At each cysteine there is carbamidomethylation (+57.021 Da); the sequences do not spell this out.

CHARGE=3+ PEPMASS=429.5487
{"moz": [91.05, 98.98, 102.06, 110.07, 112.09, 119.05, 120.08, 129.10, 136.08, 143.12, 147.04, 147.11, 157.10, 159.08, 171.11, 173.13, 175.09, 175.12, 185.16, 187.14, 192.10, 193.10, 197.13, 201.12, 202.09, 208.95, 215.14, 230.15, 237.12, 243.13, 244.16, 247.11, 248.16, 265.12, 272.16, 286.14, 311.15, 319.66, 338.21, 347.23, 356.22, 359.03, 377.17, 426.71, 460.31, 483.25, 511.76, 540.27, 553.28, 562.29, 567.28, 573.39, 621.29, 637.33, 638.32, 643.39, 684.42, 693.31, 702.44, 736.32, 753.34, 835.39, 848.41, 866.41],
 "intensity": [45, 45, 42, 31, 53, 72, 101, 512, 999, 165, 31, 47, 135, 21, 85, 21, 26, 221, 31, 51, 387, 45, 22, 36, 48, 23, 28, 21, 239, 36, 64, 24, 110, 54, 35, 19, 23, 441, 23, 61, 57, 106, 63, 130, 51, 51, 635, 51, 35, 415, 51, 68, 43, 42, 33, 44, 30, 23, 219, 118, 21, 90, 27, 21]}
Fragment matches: 112.09 (Imm-R-NH3), 120.08 (Imm-F), 136.08 (Imm-Y), 143.12 (int GI-CO), 159.08 (int TG), 171.11 (int GI), 175.12 (y1), 237.12 (a2), 247.11 (b2-H2O), 265.12 (b2), 272.16 (int TGI), 311.15 (y4-NH3^2), 319.66 (y4^2), 377.17 (y5^2), 426.71 (y6^2), 483.25 (y7^2), 511.76 (y8^2), 553.28 (y9-H2O^2), 562.29 (y9^2), 621.29 (y4-NH3), 638.32 (y4), 736.32 (y5-NH3), 753.34 (y5), 835.39 (y6-NH3)
Match: YTGIVDCFRR, near certain, 99%
Modifications: only the fixed ones
Elemental formula: C56H87N17O16S
Calculated mass: 1285.6237 Da
Precursor error: +0.4 ppm
Matched intensity: 59%
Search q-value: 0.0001
From protein: ADP/ATP translocase (TGGT1_249900, A0A125YLS5)
Position in protein: 69-78
Taxon: Toxoplasma gondii
Measured neutral mass: 1285.624 Da
Residues the ladder does not order: C7-R9

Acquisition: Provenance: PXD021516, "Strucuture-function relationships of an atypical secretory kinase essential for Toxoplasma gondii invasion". The origin of the sample is Toxoplasma gondii GT1. Protease for the digest: trypsin. Which instrument? Q Exactive Plus.